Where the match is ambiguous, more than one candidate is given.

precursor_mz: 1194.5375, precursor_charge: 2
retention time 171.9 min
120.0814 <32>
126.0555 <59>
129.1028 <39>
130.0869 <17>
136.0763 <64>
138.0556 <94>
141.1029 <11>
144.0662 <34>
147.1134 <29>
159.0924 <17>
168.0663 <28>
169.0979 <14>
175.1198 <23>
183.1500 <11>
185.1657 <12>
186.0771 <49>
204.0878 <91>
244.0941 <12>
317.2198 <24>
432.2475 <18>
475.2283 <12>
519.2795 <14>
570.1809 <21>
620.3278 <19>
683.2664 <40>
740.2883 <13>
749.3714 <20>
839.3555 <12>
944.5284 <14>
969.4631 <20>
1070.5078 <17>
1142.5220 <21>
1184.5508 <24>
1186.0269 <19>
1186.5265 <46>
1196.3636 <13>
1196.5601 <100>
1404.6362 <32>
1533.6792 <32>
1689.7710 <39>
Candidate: QDNDNIGVEGYNTGYETSNGIK (60%); alternatively another sequence or form (40%)
Measured neutral mass: 2387.060 Da
Fragment matches:
120.0814 <32> <n/a>
126.0555 <59> <n/a>
129.1028 <39> <y1-H2O>
130.0869 <17> <y1-NH3>
136.0763 <64> <immonium Y>
138.0556 <94> <n/a>
141.1029 <11> <n/a>
144.0662 <34> <n/a>
147.1134 <29> <y1>
159.0924 <17> <n/a>
168.0663 <28> <n/a>
169.0979 <14> <n/a>
175.1198 <23> <n/a>
183.1500 <11> <n/a>
185.1657 <12> <n/a>
186.0771 <49> <n/a>
204.0878 <91> <n/a>
244.0941 <12> <b2>
317.2198 <24> <y3>
432.2475 <18> <n/a>
475.2283 <12> <n/a>
519.2795 <14> <n/a>
570.1809 <21> <b5-NH3>
620.3278 <19> <n/a>
683.2664 <40> <b6-NH3>
740.2883 <13> <b7-NH3>
749.3714 <20> <n/a>
839.3555 <12> <b8-NH3>
944.5284 <14> <n/a>
969.4631 <20> <n/a>
1070.5078 <17> <n/a>
1142.5220 <21> <n/a>
1184.5508 <24> <n/a>
1186.0269 <19> <p-NH3++>
1186.5265 <46> <p-NH3++ iso1>
1196.3636 <13> <n/a>
1196.5601 <100> <n/a>
1404.6362 <32> <n/a>
1533.6792 <32> <n/a>
1689.7710 <39> <n/a>

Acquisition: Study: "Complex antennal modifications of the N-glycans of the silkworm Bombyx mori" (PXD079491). This one is from Bombyx mori. The study characterises the N-glycome and N-glycoproteome of the silkworm Bombyx mori larvae and pupae, including virus-susceptible and virus-resistant strains, and finds glucuronylated and phosphorylcholine-modified glycans. The deposited run is a HILIC-enriched tryptic glycopeptide sample used to identify which proteins carry these glycans. For digestion, trypsin was used. Acquisition: HCD on Q Exactive HF.